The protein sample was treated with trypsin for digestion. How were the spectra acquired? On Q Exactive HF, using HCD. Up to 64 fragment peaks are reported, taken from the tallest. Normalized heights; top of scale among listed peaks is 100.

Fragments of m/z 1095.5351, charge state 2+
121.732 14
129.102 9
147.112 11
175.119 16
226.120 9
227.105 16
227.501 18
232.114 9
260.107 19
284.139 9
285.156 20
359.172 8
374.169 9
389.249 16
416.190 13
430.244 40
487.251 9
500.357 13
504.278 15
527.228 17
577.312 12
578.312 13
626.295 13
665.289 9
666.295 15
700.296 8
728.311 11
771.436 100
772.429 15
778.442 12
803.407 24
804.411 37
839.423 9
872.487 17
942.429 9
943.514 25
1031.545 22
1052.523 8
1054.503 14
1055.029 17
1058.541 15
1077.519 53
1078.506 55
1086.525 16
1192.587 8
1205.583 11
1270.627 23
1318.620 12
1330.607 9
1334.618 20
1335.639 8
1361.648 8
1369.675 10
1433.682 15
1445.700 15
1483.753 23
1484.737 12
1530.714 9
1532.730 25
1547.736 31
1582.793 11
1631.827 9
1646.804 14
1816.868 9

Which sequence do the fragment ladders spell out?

The precursor at m/z 1095.5351, charge 2+, has a neutral mass of 2189.056 Da.

The y ladder begins at 19.018 (water plus a proton) and is read from the C-terminus:
y1 175.119: +156.101 = R
y3 389.249: +214.130 = a mass that would fit L/I + T
y4 504.278: +115.029 = D
y? 771.436: +267.158 = an open gap
y? 872.487: +101.051 = T
y? 943.514: +71.027 = A
y? 1058.541: +115.027 = D
y? 1205.583: +147.042 = M(+15.99)
y? 1334.618: +129.035 = E
y? 1433.682: +99.064 = V
y? 1547.736: +114.054 = N
y? 1646.804: +99.068 = V
The whole peptide (MH+) lies 543.26 above the last y ion, matching an open gap

In the b series, reading runs from the N-terminus and begins at a proton (1.007):
b2 260.107: +259.100 = a mass that would fit C(+57.02) + V, or M + Q
b3 359.172: +99.065 = V
b4 416.190: +57.018 = G

Joining the ladders at b 416.190 and y 1646.804: 128.08 = Q

These steps get as far as (259.100 Da)VGQVNVEM[Oxidation]DAT(267.158 Da)D(214.130 Da)R, leaving the gaps open.

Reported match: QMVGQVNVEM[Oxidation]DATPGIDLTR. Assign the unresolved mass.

259.100: QM, 259.099 by calculation
267.158: PGI, 267.158 by calculation
214.130: LT, 214.132 by calculation
The peptide's calculated mass is 2189.046 Da.

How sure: 0.99
Explained peaks: y1 175.119; a2 232.114; b2 260.107; int. VGQ 285.156; b3 359.172; y3 389.249; b4 416.190; y4-NH3 487.251; y4 504.278; b5-NH3 527.228; b6-NH3 626.295; y7 771.436; b8-NH3 839.423; y8 872.487; y9 943.514; y10 1058.541; precursor-H2O++ 1086.525; y11 1205.583; y12-CH4SO 1270.627; y12 1334.618; y13 1433.682; y14-NH3 1530.714; y14 1547.736; y15 1646.804